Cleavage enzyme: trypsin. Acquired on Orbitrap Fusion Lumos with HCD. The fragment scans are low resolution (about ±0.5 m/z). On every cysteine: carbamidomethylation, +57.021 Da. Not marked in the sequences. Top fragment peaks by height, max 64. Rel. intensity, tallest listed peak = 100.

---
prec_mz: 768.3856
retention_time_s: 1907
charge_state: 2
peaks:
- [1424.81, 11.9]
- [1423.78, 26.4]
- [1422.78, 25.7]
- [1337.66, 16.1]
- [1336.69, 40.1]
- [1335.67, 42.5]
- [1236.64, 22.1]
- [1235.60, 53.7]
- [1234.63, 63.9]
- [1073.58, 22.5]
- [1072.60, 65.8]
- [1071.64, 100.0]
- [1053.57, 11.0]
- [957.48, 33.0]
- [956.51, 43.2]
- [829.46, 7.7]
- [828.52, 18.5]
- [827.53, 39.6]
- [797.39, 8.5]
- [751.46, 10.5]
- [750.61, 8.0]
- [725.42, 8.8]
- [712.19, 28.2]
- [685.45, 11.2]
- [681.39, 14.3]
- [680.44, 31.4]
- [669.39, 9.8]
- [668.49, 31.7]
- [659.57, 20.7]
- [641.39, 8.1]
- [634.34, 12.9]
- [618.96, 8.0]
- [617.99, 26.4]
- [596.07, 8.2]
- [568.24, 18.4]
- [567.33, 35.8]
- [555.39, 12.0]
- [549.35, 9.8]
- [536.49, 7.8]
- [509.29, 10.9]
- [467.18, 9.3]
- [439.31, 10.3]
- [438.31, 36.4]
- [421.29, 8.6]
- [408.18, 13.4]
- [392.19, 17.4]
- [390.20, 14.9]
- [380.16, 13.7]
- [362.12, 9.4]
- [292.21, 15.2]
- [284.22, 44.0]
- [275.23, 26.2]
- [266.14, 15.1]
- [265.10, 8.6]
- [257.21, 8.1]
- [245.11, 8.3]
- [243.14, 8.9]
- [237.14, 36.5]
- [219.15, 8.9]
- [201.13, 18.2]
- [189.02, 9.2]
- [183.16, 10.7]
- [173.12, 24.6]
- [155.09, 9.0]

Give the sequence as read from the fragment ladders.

Neutral mass 1534.757 Da (precursor m/z 768.3856, 2+).

From the C-terminus, the y series, with water plus one proton (19.018) as its origin:
y2 275.23: +256.21 = tentatively K/Q + K/Q
y3 438.31: +163.08 = Y
y4 567.33: +129.02 = E
y5 680.44: +113.11 = L/I
y6 827.53: +147.09 = F
y7 956.51: +128.98 = E
y8 1071.64: +115.13 = D
y9 1234.63: +162.99 = Y
y10 1335.67: +101.04 = T
y11 1422.78: +87.11 = S
Delta (MH+ - last y): 112.98 = L/I

So far the sequence reads LSTYDEFLEY(256.21 Da), with masses in place of the unread parts. L is written for L/I.

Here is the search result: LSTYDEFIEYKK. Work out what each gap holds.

- KK: calculated 256.190, observed 256.21
Its calculated mass is 1534.756 Da, and the precursor gives 1534.757.

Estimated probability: 0.99
Annotated peaks: 173.12: a2, 183.16: b2-H2O, 201.13: b2, 257.21: y2-H2O, 275.23: y2, 284.22: b3-H2O, 421.29: y3-NH3, 438.31: y3, 439.31: y3 iso1, 536.49: y8²⁺, 549.35: y4-H2O, 567.33: y4, 617.99: y9²⁺, 668.49: y10²⁺, 680.44: y5, 681.39: y5 iso1, 827.53: y6, 828.52: y6 iso1, 956.51: y7, 957.48: y7 iso1, 1053.57: y8-H2O, 1071.64: y8, 1072.60: y8 iso1, 1234.63: y9, 1235.60: y9 iso1, 1335.67: y10, 1336.69: y10 iso1, 1422.78: y11, 1423.78: y11 iso1